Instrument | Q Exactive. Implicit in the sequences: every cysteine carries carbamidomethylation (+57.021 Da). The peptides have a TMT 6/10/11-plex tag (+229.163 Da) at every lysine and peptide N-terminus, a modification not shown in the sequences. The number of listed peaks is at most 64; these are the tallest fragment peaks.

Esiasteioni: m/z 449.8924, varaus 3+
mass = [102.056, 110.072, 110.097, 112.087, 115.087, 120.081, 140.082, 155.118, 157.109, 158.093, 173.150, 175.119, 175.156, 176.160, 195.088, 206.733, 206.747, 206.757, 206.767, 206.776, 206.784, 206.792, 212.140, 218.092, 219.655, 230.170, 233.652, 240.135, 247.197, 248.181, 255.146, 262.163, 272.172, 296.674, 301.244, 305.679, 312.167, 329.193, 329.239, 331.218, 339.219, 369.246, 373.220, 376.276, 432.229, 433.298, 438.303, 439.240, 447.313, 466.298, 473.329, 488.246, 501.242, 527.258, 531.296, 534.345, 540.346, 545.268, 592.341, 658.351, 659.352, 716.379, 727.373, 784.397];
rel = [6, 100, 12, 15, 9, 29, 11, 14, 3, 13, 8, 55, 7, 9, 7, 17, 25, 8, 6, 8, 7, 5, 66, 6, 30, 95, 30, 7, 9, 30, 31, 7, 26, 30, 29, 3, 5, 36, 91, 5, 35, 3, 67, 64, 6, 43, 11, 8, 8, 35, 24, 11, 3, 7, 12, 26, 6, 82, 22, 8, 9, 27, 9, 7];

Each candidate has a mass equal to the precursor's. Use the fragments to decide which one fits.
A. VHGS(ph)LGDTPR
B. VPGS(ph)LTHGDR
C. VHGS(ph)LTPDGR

Answer: A
Per candidate, the matched b and y ions number 10 for A, 3 for B and 8 for C.

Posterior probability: 0.99
Peak annotations:
mz,ion
110.072,imm(H)
230.170,tag ion
329.239,b1
545.268,y5
373.220,y3
175.119,y1
466.298,b2
255.146,y2-NH3
296.674,b4-H3PO4++
233.652,b2++
301.244,a1
272.172,y2
592.341,b4-H3PO4
112.087,imm(R-NH3)
158.093,y1-NH3
488.246,y4
438.303,a2
727.373,y7-H3PO4
658.351,y6
439.240,b7-H3PO4++
527.258,y5-H2O
784.397,y8-H3PO4
195.088,int(HG)
262.163,b3++
157.109,y1-H2O